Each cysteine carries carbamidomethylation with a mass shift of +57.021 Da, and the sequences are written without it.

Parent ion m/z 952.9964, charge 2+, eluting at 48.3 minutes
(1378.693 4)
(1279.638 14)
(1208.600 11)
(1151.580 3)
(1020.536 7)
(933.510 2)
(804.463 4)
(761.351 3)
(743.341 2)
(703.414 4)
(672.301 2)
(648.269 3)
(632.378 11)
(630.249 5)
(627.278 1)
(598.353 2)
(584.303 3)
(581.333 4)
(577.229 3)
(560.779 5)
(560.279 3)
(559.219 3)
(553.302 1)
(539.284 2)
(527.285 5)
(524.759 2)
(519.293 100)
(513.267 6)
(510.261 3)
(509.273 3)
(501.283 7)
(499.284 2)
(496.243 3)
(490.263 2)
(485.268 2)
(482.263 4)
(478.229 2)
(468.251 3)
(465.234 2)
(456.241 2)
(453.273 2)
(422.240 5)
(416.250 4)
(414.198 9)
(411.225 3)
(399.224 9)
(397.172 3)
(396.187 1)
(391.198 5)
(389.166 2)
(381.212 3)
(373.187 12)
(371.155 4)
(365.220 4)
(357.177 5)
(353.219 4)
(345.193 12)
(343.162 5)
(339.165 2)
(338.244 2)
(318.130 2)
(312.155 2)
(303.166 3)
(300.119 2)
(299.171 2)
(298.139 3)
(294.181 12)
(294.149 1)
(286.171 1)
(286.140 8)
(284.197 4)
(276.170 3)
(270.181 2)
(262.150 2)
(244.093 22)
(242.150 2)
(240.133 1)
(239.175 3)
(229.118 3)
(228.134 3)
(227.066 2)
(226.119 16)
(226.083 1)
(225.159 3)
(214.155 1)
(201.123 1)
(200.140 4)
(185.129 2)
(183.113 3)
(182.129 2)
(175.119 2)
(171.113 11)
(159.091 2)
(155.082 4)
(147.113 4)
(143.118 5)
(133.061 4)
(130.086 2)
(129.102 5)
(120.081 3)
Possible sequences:
1. IGLDQVAGMSETALPGAFK, probability 99%
PTMs: none
Molecular formula: C84H137N21O27S
Error: +3.6 ppm
Matched intensity: 68%
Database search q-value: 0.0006
Protein match: Myosin-9 (MYH9, P35579)
Residues: 619-637
Neutral mass: 1903.978 Da
Order not shown by the fragments: I1-G2
Annotation:
mz,ion
120.081,imm(F)
129.102,y1-H2O
130.086,y1-NH3
143.118,a2
147.113,y1
155.082,internal PG
171.113,b2
185.129,internal AL
200.140,internal QV-CO
201.123,internal LD-CO
226.119,internal PGA
228.134,internal QV
229.118,internal LD
244.093,internal DQ
276.170,y2-H2O
284.197,b3
286.140,internal GLD
294.181,y2
299.171,internal QVA
300.119,internal SET-H2O
318.130,internal SET
343.162,internal DQV
357.177,internal LDQ
365.220,y3
373.187,internal PGAF
381.212,b4-H2O
389.166,internal SETA
399.224,b4
414.198,internal GLDQ
422.240,y4
509.273,b5-H2O
510.261,b5-NH3
519.293,y5
527.285,b5
632.378,y6
703.414,y7
804.463,y8
933.510,y9
1020.536,y10
1151.580,y11
1208.600,y12
1279.638,y13
1378.693,y14

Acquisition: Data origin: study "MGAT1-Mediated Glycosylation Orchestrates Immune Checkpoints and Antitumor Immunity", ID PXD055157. The analysed material came from Homo sapiens. Recorded for this sample: strain: MDA-MB-468; material: cell lysate; extract: anti-Flag immunopurification, on-bead digest. The enzyme used for digestion was trypsin. Tandem mass spectra were obtained on Q Exactive Plus by means of HCD fragmentation.